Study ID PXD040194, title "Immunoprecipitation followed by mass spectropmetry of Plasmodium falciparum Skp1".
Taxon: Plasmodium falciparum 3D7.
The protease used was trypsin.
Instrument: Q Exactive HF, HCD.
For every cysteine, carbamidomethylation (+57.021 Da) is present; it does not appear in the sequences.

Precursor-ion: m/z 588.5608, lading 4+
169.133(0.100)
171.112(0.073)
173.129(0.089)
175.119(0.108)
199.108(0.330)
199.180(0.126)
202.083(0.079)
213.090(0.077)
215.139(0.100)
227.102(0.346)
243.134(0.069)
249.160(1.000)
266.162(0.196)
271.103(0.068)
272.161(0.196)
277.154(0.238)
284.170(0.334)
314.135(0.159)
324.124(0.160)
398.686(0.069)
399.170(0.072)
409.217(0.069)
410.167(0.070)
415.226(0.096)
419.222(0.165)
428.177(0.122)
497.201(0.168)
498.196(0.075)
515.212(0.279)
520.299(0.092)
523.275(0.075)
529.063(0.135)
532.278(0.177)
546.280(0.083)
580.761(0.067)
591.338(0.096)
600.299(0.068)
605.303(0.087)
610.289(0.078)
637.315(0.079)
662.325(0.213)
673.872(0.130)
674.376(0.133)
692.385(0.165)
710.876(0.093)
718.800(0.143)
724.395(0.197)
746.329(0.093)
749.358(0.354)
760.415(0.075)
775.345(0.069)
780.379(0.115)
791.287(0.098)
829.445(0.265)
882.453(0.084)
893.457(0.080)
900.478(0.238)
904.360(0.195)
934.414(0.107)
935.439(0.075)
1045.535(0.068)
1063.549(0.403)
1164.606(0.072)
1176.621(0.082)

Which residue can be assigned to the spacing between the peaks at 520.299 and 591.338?
Gap of 71.039 observed, consistent with residue mass 71.037 for alanine (A).

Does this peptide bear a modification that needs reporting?
None.

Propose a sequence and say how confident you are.
LYPESNSLTGLIYAHTAHVHK
How sure: 99%

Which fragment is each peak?
a2 = 249.160 | y9 = 1063.549 | int(PE) = 227.102 | y2 = 284.170 | int(PE-28) = 199.108 | int(PESNS) = 515.212 | y7 = 829.445 | b2 = 277.154 | y8 = 900.478 | y13^2 = 724.395 | y2-18 = 266.162 | int(LTG) = 272.161 | y9^2 = 532.278 | y6 = 692.385 | int(PES) = 314.135 | y6-18 = 674.376 | y12^2 = 673.872 | int(PESN) = 428.177 | int(LT) = 215.139 | y7^2 = 415.226 | y5 = 591.338 | y4 = 520.299 | y10 = 1176.621 | int(SN) = 202.083 | y9-18^2 = 523.275 | int(GL) = 171.112 | y9-18 = 1045.535